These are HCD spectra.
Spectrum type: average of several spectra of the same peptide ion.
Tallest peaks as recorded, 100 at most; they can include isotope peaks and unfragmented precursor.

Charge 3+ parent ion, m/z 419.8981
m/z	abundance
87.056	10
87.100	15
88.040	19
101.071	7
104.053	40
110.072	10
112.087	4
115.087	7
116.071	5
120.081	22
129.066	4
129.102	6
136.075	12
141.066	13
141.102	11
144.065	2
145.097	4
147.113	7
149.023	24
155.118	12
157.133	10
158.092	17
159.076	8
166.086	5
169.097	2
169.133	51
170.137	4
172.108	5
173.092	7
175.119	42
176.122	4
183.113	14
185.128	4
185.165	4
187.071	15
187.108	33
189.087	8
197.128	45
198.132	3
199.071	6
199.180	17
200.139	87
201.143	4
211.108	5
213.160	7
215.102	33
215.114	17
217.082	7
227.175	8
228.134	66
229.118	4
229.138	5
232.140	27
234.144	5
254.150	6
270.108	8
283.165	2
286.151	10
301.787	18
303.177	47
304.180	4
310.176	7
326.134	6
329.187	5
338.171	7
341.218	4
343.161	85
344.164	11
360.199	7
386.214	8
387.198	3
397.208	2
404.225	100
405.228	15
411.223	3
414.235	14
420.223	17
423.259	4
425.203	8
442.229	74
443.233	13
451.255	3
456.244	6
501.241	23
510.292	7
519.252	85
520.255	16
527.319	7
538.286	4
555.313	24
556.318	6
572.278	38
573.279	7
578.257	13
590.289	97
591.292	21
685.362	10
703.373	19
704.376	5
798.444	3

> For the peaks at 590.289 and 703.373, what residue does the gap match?
Observed difference: 113.084. Matching residue: leucine or isoleucine (L/I). Residue mass: 113.084.

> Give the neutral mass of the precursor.
First m/z − 1.00728, then × 3: 1256.672 Da.

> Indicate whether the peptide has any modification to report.
No reportable modification.

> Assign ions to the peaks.
175.119 is y1 +R, 232.140 is y2 +G, 303.177 is y3 +A, 404.225 is y4 +T, 519.252 is y5 +D, 590.289 is y6 +A, 703.373 is y7 +I, 228.134 is b2 +NI, 343.161 is b3 +D, 442.229 is b4 +V, 555.313 is b5 +L, 158.092 is y1-NH3, 215.114 is y2-NH3, 286.151 is y3-NH3, 386.214 is y4-H2O, 387.198 is y4-NH3, 501.241 is y5-H2O, 572.278 is y6-H2O, 685.362 is y7-H2O, 798.444 is y8-H2O, 211.108 is b2-NH3, 326.134 is b3-NH3, 425.203 is b4-NH3, 538.286 is b5-NH3, 87.056 is a1, 200.139 is a2, 414.235 is a4, 527.319 is a5, 101.071 is int(AG-CO), 129.066 is int(AG), 145.097 is int(TA-CO), 157.133 is int(IA-CO), 159.076 is int(AD-CO), 173.092 is int(TA), 185.128 is int(IA), 185.165 is int(VL-CO), 187.071 is int(AD), 187.108 is int(DV-CO), 189.087 is int(DT-CO), 199.071 is int(DT-H2O), 199.180 is int(LI-CO), 213.160 is int(VL), 215.102 is int(DV), 217.082 is int(DT), 227.175 is int(LI), 229.118 is int(ID), 88.040 is imm D, 112.087 is imm R-NH3, 176.122 is y1 isotope, 201.143 is a2 isotope, 229.138 is b2 isotope, 304.180 is y3 isotope, 344.164 is b3 isotope, 405.228 is y4 isotope, 443.233 is b4 isotope, 520.255 is y5 isotope, 556.318 is b5 isotope, 573.279 is y6-H2O isotope, 591.292 is y6 isotope, 704.376 is y7 isotope

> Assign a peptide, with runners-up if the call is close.
1. NIDVLIADTAGR [confident]

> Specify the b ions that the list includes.
b2, b3, b4 and b5.

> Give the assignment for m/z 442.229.
The ion observed at m/z 442.229 is b4. It represents the first 4 residues (NIDV), charge 1+.